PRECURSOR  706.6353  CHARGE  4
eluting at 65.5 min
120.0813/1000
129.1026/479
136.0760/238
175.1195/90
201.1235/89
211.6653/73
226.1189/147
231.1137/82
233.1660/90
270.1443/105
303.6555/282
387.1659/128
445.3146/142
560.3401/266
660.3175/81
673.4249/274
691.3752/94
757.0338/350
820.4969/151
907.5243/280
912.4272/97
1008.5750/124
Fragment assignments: immonium F at 120.08, y1-H2O at 129.10, internal SI at 201.12, internal PQ at 226.12, b3-NH3 at 387.17, y4 at 445.31, y5 at 560.34, y6 at 673.42, b12²⁺ at 691.38, y7 at 820.50, y8 at 907.52, y9 at 1008.58
Call: QFQFGHALKPQVSSIFTSFLDGLKK [0.90]
Monoisotopic mass: 2822.5119 Da
Matched intensity: 68%

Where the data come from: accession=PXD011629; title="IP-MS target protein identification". Enzyme: trypsin. The data were collected using HCD fragmentation.